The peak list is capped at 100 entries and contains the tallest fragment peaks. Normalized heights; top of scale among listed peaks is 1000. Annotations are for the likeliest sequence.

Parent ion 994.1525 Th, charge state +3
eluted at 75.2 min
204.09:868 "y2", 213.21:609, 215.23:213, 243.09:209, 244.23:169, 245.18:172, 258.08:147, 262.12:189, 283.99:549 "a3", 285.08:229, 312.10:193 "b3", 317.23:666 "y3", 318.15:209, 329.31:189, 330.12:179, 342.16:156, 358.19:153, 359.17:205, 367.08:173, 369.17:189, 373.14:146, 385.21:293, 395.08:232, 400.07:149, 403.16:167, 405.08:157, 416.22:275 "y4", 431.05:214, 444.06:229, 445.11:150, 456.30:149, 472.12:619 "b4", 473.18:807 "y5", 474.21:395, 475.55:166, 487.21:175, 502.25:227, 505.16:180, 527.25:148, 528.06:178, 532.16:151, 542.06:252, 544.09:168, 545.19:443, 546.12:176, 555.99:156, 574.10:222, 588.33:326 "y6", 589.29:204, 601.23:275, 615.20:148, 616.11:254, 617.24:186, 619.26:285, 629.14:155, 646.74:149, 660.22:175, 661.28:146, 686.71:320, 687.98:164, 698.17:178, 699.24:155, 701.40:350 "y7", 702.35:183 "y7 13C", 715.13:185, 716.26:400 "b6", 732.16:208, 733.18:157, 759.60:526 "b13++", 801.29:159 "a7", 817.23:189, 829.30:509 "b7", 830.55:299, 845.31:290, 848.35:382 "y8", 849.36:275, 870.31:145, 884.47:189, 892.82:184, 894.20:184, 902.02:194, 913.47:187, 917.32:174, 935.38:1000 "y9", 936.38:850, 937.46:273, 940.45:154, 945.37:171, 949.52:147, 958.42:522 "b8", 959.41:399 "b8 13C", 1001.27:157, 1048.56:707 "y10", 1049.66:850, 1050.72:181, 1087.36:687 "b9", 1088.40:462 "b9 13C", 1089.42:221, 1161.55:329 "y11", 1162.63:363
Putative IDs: {"SSHC[Carbamidomethyl]PFLEEPDAFNSTLLSFLDGVIGK": "99%"}
Modified residues: carbamidomethylation on C4
Molecular formula: C134H202N32O43S
Error: +1.1 ppm
Explained intensity: 39%
Bonds covered: 17 of 26
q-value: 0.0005
From protein: AB hydrolase superfamily protein YdjP (ydjP, O34592)
Organism: Bacillus subtilis
Measured neutral mass: 2979.436 Da
Order not fixed by the main ion series: S1-H3, P5-F6, P10-F13, N14-T16, G26-K27

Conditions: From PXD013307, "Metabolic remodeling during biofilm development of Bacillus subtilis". Sample organism: Bacillus subtilis subsp. subtilis NCIB 3610 = ATCC 6051 = DSM 10. Conditions of this sample: strain: NCIB 3610; material: pellicle biofilm cells; time: 28 h. The enzyme used for digestion was trypsin. Ions fragmented via HCD. Fragment m/z values are accurate only to about 0.5.